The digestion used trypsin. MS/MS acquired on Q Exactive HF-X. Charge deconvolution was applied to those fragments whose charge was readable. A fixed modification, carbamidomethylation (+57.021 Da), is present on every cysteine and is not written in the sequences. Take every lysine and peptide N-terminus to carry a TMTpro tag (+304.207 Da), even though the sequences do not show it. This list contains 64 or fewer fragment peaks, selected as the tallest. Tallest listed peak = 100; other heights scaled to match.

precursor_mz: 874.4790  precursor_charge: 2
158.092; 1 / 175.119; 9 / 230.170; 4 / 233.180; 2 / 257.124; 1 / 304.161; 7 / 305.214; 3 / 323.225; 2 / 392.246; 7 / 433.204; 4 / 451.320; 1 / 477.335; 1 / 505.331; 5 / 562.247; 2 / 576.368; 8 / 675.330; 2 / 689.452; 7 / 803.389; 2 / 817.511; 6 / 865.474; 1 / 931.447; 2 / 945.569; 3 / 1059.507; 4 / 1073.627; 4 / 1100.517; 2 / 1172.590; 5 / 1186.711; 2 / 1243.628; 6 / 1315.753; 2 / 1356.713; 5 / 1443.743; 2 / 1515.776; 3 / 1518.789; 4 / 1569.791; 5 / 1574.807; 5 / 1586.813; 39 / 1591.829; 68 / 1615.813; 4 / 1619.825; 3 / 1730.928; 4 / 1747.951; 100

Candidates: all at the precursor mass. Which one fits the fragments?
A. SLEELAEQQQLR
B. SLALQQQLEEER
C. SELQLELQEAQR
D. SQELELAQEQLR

Candidate B: SLALQQQLEEER.

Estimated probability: 99%
Peak assignments: 175.119 is y1 | 304.161 is y2 | 433.204 is y3 | 562.247 is y4 | 675.330 is y5 | 803.389 is y6 | 931.447 is y7 | 1059.507 is y8 | 1172.590 is y9 | 1243.628 is y10 | 1356.713 is y11 | 392.246 is b1 | 505.331 is b2 | 576.368 is b3 | 689.452 is b4 | 817.511 is b5 | 945.569 is b6 | 1073.627 is b7 | 1186.711 is b8 | 1315.753 is b9 | 158.092 is y1-NH3 | 477.335 is a2 | 865.474 is p-H2O^2+ | 1747.951 is p | 305.214 is intact tag